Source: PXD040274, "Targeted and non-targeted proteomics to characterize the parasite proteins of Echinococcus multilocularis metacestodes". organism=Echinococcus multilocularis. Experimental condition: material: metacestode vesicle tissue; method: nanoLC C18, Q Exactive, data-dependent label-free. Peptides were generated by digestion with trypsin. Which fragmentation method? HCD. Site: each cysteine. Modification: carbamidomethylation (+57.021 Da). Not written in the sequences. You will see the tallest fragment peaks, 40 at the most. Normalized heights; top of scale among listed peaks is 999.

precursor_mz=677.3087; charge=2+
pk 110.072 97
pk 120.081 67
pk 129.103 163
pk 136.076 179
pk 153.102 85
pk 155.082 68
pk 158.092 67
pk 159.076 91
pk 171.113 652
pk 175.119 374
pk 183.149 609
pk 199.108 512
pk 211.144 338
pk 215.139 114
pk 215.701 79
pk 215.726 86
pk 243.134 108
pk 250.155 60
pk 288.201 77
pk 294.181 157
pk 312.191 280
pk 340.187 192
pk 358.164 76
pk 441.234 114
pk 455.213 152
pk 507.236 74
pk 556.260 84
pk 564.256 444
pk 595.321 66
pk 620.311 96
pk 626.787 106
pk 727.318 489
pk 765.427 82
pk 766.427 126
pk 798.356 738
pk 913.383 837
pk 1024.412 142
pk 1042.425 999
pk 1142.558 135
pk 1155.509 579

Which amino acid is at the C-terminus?
Arginine (R).

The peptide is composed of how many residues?
A total of 12 residues.

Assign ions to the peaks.
imm Y 136.076 | y1-NH3 158.092 | a2 171.113 | y1 175.119 | PL-CO internal 183.149 | b2 199.108 | PL internal 211.144 | LE-CO internal 215.139 | LE internal 243.134 | b3-H2O 294.181 | b3 312.191 | PLE internal 340.187 | b4 441.234 | PLED internal 455.213 | y4 507.236 | b5 556.260 | y5 564.256 | y11^2+ 626.787 | y6 727.318 | y7 798.356 | y8 913.383 | y9-H2O 1024.412 | y9 1042.425 | y10 1155.509

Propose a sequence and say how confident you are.
TPLEDAYGNSMR
Assignment confidence: 0.99

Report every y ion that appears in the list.
y1, y4, y5, y6, y7, y8, y9, y10 and y11.

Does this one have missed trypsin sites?
The peptide contains none.

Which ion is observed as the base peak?
The annotation at m/z 1042.425 is y9, which stands for the last 9 residues (EDAYGNSMR), charge 1+.